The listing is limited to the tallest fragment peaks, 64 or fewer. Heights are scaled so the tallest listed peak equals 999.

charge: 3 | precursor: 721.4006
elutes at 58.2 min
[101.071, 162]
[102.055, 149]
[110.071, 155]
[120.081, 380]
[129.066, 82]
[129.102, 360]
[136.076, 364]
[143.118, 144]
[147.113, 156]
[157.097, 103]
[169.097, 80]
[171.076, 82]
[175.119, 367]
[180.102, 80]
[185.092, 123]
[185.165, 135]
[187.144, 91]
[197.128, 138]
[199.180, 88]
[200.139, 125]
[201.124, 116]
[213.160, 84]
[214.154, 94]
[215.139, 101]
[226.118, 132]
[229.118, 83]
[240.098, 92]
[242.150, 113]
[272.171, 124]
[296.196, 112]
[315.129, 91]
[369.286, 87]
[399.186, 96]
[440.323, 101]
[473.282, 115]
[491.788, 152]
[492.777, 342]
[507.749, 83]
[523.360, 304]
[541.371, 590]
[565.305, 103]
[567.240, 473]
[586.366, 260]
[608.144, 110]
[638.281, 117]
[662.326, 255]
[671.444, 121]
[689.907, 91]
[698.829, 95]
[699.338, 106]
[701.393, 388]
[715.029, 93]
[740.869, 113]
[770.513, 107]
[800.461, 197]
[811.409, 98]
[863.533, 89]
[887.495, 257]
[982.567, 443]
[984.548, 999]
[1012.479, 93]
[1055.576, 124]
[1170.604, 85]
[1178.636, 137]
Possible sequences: {"K[Methyl]ILATPPQEDAPSVDIANIR": "favoured, 80%", "something else": "outside chance, 20%"}
Precursor neutral mass: 2161.180 Da
Peak labels: imm. Q = 101.071, imm. E = 102.055, int(PS-28) = 157.097, int(AP) = 169.097, y1 = 175.119, int(PS) = 185.092, int(DI-28) = 201.124, int(PQ) = 226.118, int(DI) = 229.118, b3 = 369.286, int(PSVD) = 399.186, b4 = 440.323, y4 = 473.282, y9(2+) = 492.777, b5-18 = 523.360, b5 = 541.371, int(PPQED) = 567.240, y5 = 586.366, int(PPQEDA) = 638.281, y6 = 701.393, y7 = 800.461, y15(2+) = 811.409, b8 = 863.533, y8 = 887.495, y9 = 984.548, y10 = 1055.576, y11 = 1170.604, b11 = 1178.636

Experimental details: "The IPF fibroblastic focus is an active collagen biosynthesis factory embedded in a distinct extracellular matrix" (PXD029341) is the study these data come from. Sampled organism(s): Homo sapiens. Experimental condition: material: lung tissue, laser capture microdissected; clinical group: non-fibrotic control. The proteins were cleaved with trypsin. MS/MS on Q Exactive HF, fragmentation by HCD.